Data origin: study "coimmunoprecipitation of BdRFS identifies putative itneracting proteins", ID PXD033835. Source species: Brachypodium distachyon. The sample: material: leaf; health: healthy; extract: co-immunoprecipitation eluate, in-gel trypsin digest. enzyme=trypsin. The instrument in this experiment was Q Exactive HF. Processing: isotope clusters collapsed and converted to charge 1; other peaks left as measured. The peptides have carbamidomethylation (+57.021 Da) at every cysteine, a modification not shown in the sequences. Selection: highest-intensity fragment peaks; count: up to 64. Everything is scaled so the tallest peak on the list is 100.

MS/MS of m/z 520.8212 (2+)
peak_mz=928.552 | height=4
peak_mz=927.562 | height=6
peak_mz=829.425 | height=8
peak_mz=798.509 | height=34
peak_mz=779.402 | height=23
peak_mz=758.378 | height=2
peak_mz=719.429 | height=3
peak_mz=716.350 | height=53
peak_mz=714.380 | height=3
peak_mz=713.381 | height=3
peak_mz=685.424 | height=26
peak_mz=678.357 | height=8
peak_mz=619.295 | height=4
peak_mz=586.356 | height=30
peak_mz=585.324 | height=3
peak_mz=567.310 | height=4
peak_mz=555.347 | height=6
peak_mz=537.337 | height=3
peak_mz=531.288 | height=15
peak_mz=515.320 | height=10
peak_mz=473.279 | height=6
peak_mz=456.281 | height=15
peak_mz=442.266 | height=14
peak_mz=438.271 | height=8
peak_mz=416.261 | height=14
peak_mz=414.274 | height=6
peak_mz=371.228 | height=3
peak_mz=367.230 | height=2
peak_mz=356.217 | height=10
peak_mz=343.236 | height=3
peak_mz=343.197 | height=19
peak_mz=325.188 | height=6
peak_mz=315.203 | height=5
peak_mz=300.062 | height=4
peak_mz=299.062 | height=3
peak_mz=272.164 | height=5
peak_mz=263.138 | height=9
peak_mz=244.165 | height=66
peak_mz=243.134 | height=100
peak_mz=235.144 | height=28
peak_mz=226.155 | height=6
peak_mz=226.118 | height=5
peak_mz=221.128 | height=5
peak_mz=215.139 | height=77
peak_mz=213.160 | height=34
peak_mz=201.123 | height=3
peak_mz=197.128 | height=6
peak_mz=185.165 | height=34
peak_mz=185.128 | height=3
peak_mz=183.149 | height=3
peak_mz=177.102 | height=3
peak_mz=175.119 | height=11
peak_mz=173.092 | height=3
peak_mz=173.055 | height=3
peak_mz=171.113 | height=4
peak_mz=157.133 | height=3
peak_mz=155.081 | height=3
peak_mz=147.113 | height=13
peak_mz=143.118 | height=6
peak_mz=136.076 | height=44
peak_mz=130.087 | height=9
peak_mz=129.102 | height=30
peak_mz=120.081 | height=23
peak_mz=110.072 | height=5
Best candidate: IEIVATAVPK
Probability: 0.99
Not ruled out: none found
Molecular formula: C48H85N11O14 | Calculated monoisotopic mass: 1039.6277 Da | Mass error: +0.1 ppm | Cleavages seen: 9 of 9 | Protein match: Chalcone synthase (LOC100835138, I1IPD7) | Protein positions: 105-114
Annotation:
129.102	y1-H2O
130.087	y1-NH3
143.118	int. VA-CO
147.113	y1
155.081	int. AT-H2O
171.113	int. VA
173.092	int. AT
185.165	int. IV-CO
197.128	int. VP
213.160	int. IV
215.139	a2
226.155	y2-H2O
243.134	b2
244.165	y2
343.197	int. VATA
343.236	y3
356.217	b3
414.274	y4
515.320	y5
586.356	y6
685.424	y7
798.509	y8
927.562	y9